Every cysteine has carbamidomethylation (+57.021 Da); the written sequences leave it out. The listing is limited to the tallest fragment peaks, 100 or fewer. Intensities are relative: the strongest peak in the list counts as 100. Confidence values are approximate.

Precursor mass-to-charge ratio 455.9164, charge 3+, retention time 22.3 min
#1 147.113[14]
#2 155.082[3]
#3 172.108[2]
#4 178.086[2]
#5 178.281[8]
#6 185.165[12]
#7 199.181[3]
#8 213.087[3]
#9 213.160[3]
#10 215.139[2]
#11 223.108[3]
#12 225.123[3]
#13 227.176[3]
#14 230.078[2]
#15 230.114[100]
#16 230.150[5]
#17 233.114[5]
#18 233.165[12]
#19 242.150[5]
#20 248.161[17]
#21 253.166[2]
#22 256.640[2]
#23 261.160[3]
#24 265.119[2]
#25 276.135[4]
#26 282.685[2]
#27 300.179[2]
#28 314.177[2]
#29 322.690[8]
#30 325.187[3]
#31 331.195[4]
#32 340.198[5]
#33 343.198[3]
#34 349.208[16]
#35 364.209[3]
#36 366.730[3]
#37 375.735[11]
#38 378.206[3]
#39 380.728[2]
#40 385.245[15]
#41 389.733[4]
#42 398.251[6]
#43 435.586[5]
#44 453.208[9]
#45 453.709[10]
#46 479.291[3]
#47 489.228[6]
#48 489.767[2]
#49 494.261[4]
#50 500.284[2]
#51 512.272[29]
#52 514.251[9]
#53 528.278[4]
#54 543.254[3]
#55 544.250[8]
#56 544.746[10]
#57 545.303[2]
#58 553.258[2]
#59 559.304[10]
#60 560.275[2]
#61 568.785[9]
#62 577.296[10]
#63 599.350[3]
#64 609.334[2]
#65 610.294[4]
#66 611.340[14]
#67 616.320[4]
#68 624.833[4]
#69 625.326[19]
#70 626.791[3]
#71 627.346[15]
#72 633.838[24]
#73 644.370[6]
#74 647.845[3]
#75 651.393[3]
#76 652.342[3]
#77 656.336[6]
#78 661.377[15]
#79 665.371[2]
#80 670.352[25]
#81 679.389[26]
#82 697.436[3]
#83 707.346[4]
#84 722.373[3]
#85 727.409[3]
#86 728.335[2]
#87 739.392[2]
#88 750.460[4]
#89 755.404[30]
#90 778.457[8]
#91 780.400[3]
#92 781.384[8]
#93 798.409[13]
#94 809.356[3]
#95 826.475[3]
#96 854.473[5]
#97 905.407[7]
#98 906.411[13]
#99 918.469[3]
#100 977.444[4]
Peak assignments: 755.404 [b6], 512.272 [y4], 633.838 [y10^2], 625.326 [y10-NH3^2], 248.161 [y2], 349.208 [y3], 627.346 [b5], 611.340 [y5], 147.113 [y1], 185.165 [a2], 577.296 [y9^2], 568.785 [y9-NH3^2], 230.150 [y2-H2O], 854.473 [b7], 528.278 [int(LREE)], 624.833 [y10-H2O^2], 494.261 [y4-H2O], 331.195 [y3-H2O], 543.254 [int(REEQ)], 727.409 [a6], 213.160 [b2], 826.475 [a7], 378.206 [b6^2], 599.350 [a5], 722.373 [y6-NH3], 314.177 [b5^2], 739.392 [y6], 609.334 [b5-H2O], 256.640 [y4^2]
Putative peptide: VLREEQVYTTK [very strong]
Theoretical neutral mass: 1364.7300 Da; Precursor mass error: -1.9 ppm; Cleavages seen: 8 of 10; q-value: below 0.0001; Source protein: Isoform 3 of NEDD4-binding protein 2-like 2 (N4BP2L2, Q92802-3)

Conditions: Organisms in this study: Homo sapiens and Mus musculus. Proteins were proteolysed with trypsin. For these measurements the instrument was Orbitrap Fusion Lumos and fragmentation was done by HCD.